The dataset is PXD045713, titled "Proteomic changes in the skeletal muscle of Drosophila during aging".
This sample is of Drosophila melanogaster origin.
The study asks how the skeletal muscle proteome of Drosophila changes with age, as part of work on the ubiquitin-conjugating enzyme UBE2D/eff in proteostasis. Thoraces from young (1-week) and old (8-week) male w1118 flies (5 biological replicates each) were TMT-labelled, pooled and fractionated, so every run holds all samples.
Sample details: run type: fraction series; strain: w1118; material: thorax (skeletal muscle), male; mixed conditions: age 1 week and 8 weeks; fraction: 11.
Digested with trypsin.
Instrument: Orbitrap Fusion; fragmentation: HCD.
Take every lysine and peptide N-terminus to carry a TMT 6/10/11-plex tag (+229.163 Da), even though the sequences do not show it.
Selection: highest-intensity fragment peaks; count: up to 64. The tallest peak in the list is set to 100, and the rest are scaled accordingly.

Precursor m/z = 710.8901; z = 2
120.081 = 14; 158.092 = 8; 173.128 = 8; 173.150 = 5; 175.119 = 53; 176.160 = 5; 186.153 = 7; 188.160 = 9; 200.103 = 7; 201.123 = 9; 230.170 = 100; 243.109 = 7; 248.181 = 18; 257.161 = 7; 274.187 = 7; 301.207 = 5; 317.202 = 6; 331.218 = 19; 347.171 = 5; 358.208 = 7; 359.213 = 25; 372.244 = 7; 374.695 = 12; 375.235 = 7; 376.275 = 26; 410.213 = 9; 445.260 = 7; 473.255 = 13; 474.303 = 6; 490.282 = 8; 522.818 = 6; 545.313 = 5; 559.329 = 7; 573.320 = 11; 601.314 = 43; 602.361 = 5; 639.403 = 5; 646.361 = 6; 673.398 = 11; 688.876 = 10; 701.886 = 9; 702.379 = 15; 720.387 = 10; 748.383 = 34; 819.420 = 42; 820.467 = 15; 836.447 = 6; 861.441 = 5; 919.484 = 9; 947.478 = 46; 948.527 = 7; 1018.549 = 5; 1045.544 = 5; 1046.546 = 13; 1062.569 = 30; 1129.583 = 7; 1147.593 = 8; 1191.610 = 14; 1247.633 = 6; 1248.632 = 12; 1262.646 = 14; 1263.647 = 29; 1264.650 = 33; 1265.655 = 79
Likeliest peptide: ENQFAQVTVR (99%)
Modifications: only the fixed ones; Molecular formula: C59[13C]4H102N17[15N]O19; Error: -1.2 ppm; Share of listed intensity explained: 64%; Cleavages seen: 9 of 9; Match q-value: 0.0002; Species: Drosophila melanogaster; Measured neutral mass: 1419.766 Da; Stretches of unproven order: none
Interpreted peaks:
120.08 → immonium F
158.09 → y_1-17
173.13 → int VT-28
175.12 → y_1
200.10 → int AQ
201.12 → int VT
230.17 → intact tag
243.11 → int NQ
257.16 → y_2-17
274.19 → y_2
331.22 → a_1
347.17 → int QFA
358.21 → y_3-17
359.21 → b_1
375.24 → y_3
445.26 → a_2
473.26 → b_2
474.30 → y_4
573.32 → a_3
601.31 → b_3
602.36 → y_5
673.40 → y_6
701.89 → precursor-18(2+)
702.38 → precursor-17(2+)
720.39 → a_4
748.38 → b_4
819.42 → b_5
820.47 → y_7
919.48 → a_6
947.48 → b_6
948.53 → y_8
1018.55 → a_7
1045.54 → y_9-17
1046.55 → b_7
1062.57 → y_9
1129.58 → b_8-18
1147.59 → b_8